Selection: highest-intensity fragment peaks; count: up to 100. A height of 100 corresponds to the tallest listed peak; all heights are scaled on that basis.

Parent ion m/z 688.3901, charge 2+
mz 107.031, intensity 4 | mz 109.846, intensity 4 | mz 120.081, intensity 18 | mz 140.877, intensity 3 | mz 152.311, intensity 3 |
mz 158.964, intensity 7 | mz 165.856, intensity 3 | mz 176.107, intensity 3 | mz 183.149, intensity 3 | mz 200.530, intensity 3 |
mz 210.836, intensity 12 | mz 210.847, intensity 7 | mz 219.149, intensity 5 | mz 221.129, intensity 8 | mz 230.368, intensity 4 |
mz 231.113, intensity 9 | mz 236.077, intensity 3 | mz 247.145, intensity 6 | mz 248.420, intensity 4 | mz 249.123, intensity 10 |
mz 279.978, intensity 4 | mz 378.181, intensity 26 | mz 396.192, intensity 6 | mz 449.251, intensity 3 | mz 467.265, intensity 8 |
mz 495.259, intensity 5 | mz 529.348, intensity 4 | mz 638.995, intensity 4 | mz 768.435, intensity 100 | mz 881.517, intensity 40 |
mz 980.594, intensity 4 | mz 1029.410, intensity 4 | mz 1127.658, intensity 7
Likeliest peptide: FTFVLPIGASAPR
Match probability: 90%
Alternative assignments: nothing close
Modifications: none
Formula: C66H102N16O16
Error: -0.2 ppm
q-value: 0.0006
Protein's organism: Nitrososphaera viennensis
Peptide ends: one end was not made by the enzyme
Order taken from the database: F1-T2, P6-R13
Marked peaks: 120.08 is immonium F | 219.15 is int. FV-CO | 221.13 is a(2)+ | 231.11 is b(2)-H2O+ | 247.15 is int. FV | 249.12 is b(2)+ | 378.18 is b(3)-H2O+ | 396.19 is b(3)+ | 467.27 is a(4)+ | 495.26 is b(4)+ | 768.44 is y(8)+ | 881.52 is y(9)+ | 980.59 is y(10)+ | 1127.66 is y(11)+

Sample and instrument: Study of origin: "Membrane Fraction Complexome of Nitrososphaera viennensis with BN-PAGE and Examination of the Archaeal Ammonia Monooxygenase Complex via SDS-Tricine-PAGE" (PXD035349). Species sampled: Nitrososphaera viennensis EN76. Recorded for this sample: strain: EN76; material: membrane fraction; medium: freshwater medium with ammonium chloride and pyruvate; setting: continuous bioreactor culture; extract: n-dodecyl-beta-D-maltoside solubilised membrane proteins, gel bands. The digestion used trypsin. The spectra were recorded on Q Exactive HF. Charge deconvolution was applied to those fragments whose charge was readable.